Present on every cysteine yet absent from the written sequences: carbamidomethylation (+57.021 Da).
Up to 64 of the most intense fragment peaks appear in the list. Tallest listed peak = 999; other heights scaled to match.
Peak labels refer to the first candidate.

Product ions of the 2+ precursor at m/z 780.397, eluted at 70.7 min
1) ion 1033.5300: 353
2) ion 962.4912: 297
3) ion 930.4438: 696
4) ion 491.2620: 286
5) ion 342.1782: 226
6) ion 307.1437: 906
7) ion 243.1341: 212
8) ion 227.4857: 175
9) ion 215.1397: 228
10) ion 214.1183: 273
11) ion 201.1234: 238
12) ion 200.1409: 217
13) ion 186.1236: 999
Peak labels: 186.1236 (a2), 307.1437 (y2), 1033.5300 (y10), 962.4912 (y9), 491.2620 (y4), 214.1183 (b2), 342.1782 (b3)
Potential peptides: {"NVQNAATDAALAICK": "highly likely"}
PTMs: only the fixed ones
Backbone bonds with an ion: 6 of 14
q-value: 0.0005
Source protein: ABC cassette-containing protein (THAPSDRAFT_262083, B8C1A4)

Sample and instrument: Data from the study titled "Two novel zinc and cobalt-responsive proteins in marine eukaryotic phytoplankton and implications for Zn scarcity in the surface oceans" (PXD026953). The study asks how marine diatoms respond at the proteome level to scarce zinc and cobalt, and identifies two Zn/Co responsive proteins (ZCRP-A and ZCRP-B). In this dataset, Thalassiosira pseudonana cultures grown with added zinc (no cobalt) or with a range of added cobalt (no zinc) were analysed by label-free global proteomics. Recorded for this sample: organism: Thalassiosira pseudonana; strain: CCMP1335; material: whole cells; treatment: cobalt added (no zinc); time: log phase; medium: EDTA-buffered trace metal seawater medium. Enzyme: trypsin. The instrument in this experiment was Q Exactive.